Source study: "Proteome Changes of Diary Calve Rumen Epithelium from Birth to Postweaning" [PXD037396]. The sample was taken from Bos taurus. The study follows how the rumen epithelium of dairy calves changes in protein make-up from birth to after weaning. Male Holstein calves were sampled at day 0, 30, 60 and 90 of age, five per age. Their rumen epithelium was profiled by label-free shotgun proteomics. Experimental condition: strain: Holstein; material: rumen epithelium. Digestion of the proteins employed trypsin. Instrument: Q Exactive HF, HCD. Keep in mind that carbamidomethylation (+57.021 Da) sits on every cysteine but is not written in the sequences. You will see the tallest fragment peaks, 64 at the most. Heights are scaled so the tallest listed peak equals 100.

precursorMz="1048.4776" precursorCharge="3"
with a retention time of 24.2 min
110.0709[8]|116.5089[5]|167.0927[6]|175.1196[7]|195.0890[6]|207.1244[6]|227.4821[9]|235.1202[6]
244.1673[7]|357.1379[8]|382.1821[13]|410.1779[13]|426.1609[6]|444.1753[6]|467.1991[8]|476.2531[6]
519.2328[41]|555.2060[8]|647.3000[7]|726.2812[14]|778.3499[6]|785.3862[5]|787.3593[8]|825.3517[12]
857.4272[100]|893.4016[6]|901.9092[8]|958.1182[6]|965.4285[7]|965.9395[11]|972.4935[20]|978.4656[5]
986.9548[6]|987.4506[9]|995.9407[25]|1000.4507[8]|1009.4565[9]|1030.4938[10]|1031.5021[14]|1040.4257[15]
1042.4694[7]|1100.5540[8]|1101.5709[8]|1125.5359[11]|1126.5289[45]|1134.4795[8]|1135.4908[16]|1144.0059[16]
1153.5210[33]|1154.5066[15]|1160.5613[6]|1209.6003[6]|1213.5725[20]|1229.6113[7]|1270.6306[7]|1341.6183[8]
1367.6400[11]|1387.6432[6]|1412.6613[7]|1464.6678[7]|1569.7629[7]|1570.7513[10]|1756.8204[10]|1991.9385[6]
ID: SQGHGSGDVSAGLPHGEGTAQSPGDPLQPSCR, probability 99%
Chemical formula: C127H199N43O49S
Calculated monoisotopic mass: 3142.4123 Da
Precursor error: -0.4 ppm
Cleavages seen: 17 of 31
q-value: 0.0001
Order not fixed by the main ion series: S1-Q2, G3-H4, S6-D8, S10-G12, P14-H15, G16-E17, G18-T19, P23-D25, P26-L27, P29-C31
Fragment assignments: y7+ (857.4272) | y10+ (1126.5289) | y4+ (519.2328) | b13+ (1153.5210) | y19++ (995.9407) | y11+ (1213.5725) | b13-H2O+ (1135.4908) | b25++ (1144.0059) | b12+ (1040.4257) | b8+ (726.2812) | b4+ (410.1779) | a4+ (382.1821) | b9+ (825.3517) | b21++ (965.9395) | y28++ (1367.6400) | a13+ (1125.5359) | y17+ (1756.8204) | y15+ (1570.7513) | b22++ (1009.4565) | y19-NH3++ (987.4506) | Imm-H (110.0709) | b5+ (467.1991) | b22-H2O++ (1000.4507) | b20++ (901.9092) | b17++ (787.3593) | y12+ (1341.6183) | y30++ (1464.6678) | p-H2O+++ (1042.4694) | y13+ (1412.6613) | y5+ (647.3000) | y1+ (175.1196) | b15+ (1387.6432) | int(GH) (195.0890) | int(GH-CO) (167.0927) | y19-H2O++ (986.9548) | b20-NH3++ (893.4016) | int(PH) (235.1202) | b17-H2O++ (778.3499) | int(PH-CO) (207.1244) | y24++ (1209.6003)